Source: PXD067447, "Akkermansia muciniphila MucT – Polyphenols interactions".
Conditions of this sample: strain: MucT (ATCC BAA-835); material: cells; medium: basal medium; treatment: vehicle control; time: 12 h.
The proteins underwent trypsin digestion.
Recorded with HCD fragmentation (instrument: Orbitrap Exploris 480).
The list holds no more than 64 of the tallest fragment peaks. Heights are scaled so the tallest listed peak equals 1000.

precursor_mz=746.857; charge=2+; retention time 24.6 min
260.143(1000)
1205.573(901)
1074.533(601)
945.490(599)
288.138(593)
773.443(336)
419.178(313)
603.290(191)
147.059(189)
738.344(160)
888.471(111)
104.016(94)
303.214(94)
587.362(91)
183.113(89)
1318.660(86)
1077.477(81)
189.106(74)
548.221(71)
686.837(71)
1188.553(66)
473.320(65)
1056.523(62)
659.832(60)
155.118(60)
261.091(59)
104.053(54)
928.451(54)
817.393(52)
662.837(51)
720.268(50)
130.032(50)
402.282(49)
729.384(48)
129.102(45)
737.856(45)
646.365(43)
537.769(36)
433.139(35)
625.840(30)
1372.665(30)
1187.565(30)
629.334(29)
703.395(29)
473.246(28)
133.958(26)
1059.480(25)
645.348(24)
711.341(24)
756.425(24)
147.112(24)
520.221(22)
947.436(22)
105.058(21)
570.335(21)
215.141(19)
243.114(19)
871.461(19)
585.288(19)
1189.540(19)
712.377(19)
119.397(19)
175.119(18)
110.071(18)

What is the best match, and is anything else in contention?
C(+71.04)LMEGDWNAVRK, probability 90%

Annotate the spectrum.
104.05 = imm(M), 129.10 = y(1)-H2O, 147.06 = a(1), 147.11 = y(1), 260.14 = a(2), 261.09 = internal-ME, 288.14 = b(2), 303.21 = y(2), 402.28 = y(3), 419.18 = b(3), 433.14 = internal-MEGD, 473.25 = y(8)^2, 473.32 = y(4), 537.77 = y(9)^2, 548.22 = b(4), 570.34 = y(5)-NH3, 587.36 = y(5), 603.29 = y(10)^2, 659.83 = y(11)^2, 720.27 = b(6), 737.86 = prec-H2O^2, 738.34 = prec-NH3^2, 773.44 = y(6), 888.47 = y(7), 945.49 = y(8), 1056.52 = y(9)-H2O, 1074.53 = y(9), 1187.57 = y(10)-H2O, 1188.55 = y(10)-NH3, 1205.57 = y(10), 1318.66 = y(11)

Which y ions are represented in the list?
y1, y2, y3, y4, y5, y6, y7, y8, y9, y10 and y11.

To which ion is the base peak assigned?
The peak at m/z 260.143 belongs to a(2), i.e. the first 2 residues (CL), charge 1+, minus CO.

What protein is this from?
GDP-L-fucose synthase (fcl, B2URI8), residues 194 to 205.